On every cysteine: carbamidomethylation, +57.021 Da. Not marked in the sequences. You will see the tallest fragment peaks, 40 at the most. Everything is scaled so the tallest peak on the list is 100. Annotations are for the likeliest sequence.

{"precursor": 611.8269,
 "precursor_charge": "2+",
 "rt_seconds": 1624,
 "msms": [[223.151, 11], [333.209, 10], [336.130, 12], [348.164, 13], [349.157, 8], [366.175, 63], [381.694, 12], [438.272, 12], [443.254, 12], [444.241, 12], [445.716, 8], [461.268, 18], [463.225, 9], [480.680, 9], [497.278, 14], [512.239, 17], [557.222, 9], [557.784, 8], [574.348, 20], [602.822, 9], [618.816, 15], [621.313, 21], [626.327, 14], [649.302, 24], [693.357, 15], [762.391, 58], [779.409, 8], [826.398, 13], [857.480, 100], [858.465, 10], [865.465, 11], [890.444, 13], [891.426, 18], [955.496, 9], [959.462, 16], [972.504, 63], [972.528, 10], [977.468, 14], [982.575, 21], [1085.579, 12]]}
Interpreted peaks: 223.151 [a2], 333.209 [y3], 348.164 [b3-H2O], 366.175 [b3], 381.694 [b6++], 443.254 [y4-H2O], 444.241 [y4-NH3], 461.268 [y4], 463.225 [b4], 574.348 [y5], 602.822 [precursor-H2O++], 649.302 [b5], 762.391 [b6], 857.480 [y7], 890.444 [b7], 959.462 [b8-H2O], 972.504 [y8], 977.468 [b8], 1085.579 [y9]
Best candidate: HLDPWLQSVK, almost certain
Mods: none | Formula: C57H87N15O15 | Calculated mass: 1221.6506 Da | Cleavages seen: 8 of 9 | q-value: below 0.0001 | Neutral mass: 1221.639 Da

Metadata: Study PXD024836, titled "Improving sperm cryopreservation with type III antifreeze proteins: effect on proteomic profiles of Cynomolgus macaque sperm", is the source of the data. Sample conditions: organism: Macaca fascicularis; material: sperm. Protein cleavage by trypsin. Acquired on timsTOF Pro.